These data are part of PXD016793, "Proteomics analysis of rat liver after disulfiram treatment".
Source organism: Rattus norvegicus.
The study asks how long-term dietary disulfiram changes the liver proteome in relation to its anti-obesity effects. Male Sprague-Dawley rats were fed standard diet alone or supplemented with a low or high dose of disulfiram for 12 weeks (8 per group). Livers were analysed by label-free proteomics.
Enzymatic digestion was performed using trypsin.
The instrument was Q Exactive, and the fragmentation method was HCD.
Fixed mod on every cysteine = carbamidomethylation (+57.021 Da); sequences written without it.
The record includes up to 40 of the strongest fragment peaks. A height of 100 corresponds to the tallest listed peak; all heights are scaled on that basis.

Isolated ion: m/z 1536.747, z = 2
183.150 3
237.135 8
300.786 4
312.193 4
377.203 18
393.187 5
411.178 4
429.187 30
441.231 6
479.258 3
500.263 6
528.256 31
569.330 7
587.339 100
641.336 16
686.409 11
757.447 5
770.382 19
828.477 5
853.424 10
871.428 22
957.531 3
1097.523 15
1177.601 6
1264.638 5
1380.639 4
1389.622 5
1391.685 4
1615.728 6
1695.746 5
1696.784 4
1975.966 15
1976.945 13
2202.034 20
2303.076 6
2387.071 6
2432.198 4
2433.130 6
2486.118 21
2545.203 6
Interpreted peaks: 237.14 [int HV], 312.19 [int PIT], 377.20 [y3], 411.18 [b3-H2O], 429.19 [b3], 441.23 [int IETP], 479.26 [int HVIE], 500.26 [a4], 528.26 [b4], 569.33 [y5-H2O], 587.34 [y5], 641.34 [b5], 686.41 [y6], 757.45 [y7], 770.38 [b6], 828.48 [y8], 853.42 [b7-H2O], 871.43 [b7], 957.53 [y9], 1097.52 [b9], 1177.60 [y11], 1264.64 [y12], 1380.64 [b12], 1695.75 [b14], 1975.97 [y18], 2202.03 [y20], 2303.08 [y21], 2387.07 [b21], 2486.12 [b22], 2545.20 [y23]
Interpretation: YQHVIETPEPGEWELSGYEAAVPITEK
Confidence in the match: almost certain
Close rivals: -
Modified residues: none; Elemental formula: C140H206N32O46; Matched intensity: 89%; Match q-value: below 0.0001; Protein match: Glucokinase regulatory protein (Gckr, Q07071); Species: Rattus norvegicus; Neutral mass: 3071.479 Da